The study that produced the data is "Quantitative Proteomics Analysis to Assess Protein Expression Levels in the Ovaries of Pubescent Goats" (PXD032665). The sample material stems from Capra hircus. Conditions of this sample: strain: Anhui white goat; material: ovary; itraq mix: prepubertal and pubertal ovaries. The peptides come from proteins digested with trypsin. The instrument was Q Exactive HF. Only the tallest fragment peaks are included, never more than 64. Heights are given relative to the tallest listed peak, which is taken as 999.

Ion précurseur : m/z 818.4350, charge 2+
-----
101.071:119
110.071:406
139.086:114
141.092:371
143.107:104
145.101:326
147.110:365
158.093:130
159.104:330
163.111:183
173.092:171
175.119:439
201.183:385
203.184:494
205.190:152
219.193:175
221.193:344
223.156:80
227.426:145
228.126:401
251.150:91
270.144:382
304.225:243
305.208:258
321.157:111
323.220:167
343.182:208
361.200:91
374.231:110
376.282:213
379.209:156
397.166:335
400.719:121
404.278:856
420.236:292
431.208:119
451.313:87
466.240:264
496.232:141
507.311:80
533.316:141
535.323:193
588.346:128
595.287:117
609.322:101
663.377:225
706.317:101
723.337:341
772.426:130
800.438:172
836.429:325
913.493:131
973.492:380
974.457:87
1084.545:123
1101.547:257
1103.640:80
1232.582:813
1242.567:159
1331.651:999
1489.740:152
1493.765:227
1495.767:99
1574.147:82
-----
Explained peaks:
| m/z | ion |
|---|---|
| 101.071 | imm. Q |
| 110.071 | imm. H |
| 158.093 | y1-NH3 |
| 175.119 | y1 |
| 321.157 | y2-NH3 |
| 376.282 | a1 |
| 379.209 | int(QHI) |
| 397.166 | int(MQH) |
| 404.278 | b1 |
| 466.240 | y3 |
| 535.323 | b2 |
| 595.287 | y4 |
| 663.377 | b3 |
| 706.317 | y5-NH3 |
| 723.337 | y5 |
| 800.438 | b4 |
| 836.429 | y6 |
| 973.492 | y7 |
| 1101.547 | y8 |
| 1232.582 | y9 |
Sequences that fit:
1) [iTRAQ8plex]-VMQHIQEQYR (0.99)
Modified residues: an iTRAQ 8-plex tag on the N-terminus | Error: +3.0 ppm